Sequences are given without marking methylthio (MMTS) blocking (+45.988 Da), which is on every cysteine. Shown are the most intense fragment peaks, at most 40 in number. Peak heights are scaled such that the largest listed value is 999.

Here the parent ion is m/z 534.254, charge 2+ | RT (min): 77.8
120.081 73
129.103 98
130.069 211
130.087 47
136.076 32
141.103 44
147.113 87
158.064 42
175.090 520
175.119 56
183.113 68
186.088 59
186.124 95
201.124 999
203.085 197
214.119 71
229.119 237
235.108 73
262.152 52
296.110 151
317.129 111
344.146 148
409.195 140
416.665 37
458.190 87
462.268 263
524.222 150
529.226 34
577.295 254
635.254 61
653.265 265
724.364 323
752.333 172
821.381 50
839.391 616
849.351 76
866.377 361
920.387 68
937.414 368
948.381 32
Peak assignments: 175.119 (y1 +R) | 262.152 (y2 +S) | 462.268 (y4 +SI) | 577.295 (y5 +D) | 724.364 (y6 +F) | 839.391 (y7 +D) | 229.119 (b2 +DL) | 344.146 (b3 +D) | 821.381 (y7-H2O) | 201.124 (a2) | 120.081 (imm F)
Top hit: DLDFDSISR 99%
Mods: none | Matched intensity: 45% | Bonds covered: 6 of 8 | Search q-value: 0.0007 | Neutral mass: 1066.493 Da | Order not shown by the fragments: D1-L2, S6-I7

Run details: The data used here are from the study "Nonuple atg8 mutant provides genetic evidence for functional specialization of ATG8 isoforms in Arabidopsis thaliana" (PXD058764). Sample source (organism): Arabidopsis thaliana. Experimental condition: strain: Col-0; material: seedlings, 7-day-old; extract: streptavidin pull-down of biotinylated proteins, on-bead trypsin digest. The peptides come from proteins digested with trypsin. The mass spectrometer used was Orbitrap Exploris 480, with HCD as the fragmentation method.